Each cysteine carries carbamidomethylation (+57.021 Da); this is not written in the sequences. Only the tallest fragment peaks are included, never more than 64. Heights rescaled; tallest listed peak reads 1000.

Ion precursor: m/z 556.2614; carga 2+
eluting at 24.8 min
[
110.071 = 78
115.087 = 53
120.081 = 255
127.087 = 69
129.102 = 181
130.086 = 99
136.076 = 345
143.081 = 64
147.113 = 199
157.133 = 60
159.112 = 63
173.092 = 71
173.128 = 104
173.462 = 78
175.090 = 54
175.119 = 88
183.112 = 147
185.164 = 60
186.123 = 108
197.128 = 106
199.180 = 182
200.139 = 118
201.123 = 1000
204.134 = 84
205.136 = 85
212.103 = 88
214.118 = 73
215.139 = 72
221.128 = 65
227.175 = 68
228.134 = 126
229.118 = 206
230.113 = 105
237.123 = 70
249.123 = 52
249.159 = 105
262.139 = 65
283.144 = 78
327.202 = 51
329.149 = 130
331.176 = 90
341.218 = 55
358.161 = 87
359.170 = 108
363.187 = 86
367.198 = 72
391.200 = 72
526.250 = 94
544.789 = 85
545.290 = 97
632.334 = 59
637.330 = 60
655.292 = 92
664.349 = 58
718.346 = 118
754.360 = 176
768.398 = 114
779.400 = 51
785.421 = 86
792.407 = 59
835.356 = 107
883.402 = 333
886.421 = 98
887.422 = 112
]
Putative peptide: DIEVEYTDK
Estimated confidence: almost certain, 99%
PTMs: none; Theoretical neutral mass: 1110.5081 Da; Precursor error: +0.1 ppm; Explained intensity: 40%; Bonds covered: 7 of 8; Precursor neutral mass: 1110.508 Da
Matched peaks: 147.11 = y1 | 262.14 = y2 | 363.19 = y3 | 526.25 = y4 | 655.29 = y5 | 754.36 = y6 | 883.40 = y7 | 229.12 = b2 | 358.16 = b3 | 129.10 = y1-H2O | 130.09 = y1-NH3 | 201.12 = a2 | 136.08 = immonium Y

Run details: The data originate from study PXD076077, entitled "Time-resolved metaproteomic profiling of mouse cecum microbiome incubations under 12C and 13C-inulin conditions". Protein digestion was performed with trypsin. The mass spectrometer used was Orbitrap Fusion, with HCD as the fragmentation method.